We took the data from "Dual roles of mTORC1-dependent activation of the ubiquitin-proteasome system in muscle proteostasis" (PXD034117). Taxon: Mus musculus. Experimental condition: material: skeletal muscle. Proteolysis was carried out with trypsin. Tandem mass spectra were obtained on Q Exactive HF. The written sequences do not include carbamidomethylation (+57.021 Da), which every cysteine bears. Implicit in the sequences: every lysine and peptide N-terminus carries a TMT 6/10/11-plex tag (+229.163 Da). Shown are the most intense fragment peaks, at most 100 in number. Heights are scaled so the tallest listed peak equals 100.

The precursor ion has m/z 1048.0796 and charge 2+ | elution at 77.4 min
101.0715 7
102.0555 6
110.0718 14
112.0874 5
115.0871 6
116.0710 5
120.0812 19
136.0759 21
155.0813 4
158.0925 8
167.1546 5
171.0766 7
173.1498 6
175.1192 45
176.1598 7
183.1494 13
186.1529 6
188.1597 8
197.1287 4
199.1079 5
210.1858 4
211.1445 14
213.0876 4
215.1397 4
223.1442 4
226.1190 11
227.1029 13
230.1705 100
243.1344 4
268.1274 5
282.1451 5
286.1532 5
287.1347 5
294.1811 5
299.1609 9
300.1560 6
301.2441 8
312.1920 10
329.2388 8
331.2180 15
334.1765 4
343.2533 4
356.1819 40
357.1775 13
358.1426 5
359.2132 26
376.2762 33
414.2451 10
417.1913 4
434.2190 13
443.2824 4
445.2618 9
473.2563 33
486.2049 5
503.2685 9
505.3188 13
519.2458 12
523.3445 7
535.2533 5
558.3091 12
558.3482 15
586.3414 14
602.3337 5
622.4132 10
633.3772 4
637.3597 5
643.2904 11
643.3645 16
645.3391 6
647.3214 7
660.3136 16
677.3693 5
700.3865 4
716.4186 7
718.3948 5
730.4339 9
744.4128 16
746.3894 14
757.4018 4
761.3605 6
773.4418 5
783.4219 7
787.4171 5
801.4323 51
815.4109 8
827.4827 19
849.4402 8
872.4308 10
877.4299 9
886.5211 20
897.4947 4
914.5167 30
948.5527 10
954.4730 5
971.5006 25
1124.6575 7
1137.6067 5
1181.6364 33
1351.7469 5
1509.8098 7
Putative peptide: ENLGTGIPIPITPEMQR, high, 99%
Mods: only the fixed ones
Chemical formula: C89[13C]4H156N23[15N]O28S
Matched intensity: 52%
Taxon: Mus musculus
Neutral mass: 2094.145 Da
Marked peaks: 175.1192: y1 +R | 434.2190: y3 +MQ | 660.3136: y5 +PE | 761.3605: y6 +T | 971.5006: y8 +PI | 1181.6364: y10 +PI | 1351.7469: y12 +GI | 1509.8098: y14 +GT | 359.2132: b1 +E | 473.2563: b2 +N | 586.3414: b3 +L | 643.3645: b4 +G | 744.4128: b5 +T | 801.4323: b6 +G | 914.5167: b7 +I | 1124.6575: b9 +PI | 158.0925: y1-NH3 | 286.1532: y2-NH3 | 417.1913: y3-NH3 | 643.2904: y5-NH3 | 954.4730: y8-NH3 | 783.4219: b6-H2O | 897.4947: b7-NH3 | 331.2180: a1 | 445.2618: a2 | 558.3482: a3 | 716.4186: a5 | 773.4418: a6 | 886.5211: a7 | 294.1811: internal-PIT-H2O | 312.1920: internal-PIT | 358.1426: internal-PEM | 486.2049: internal-PEMQ | 101.0715: imm Q | 102.0555: imm E | 112.0874: imm R-NH3 | 230.1705: intact tag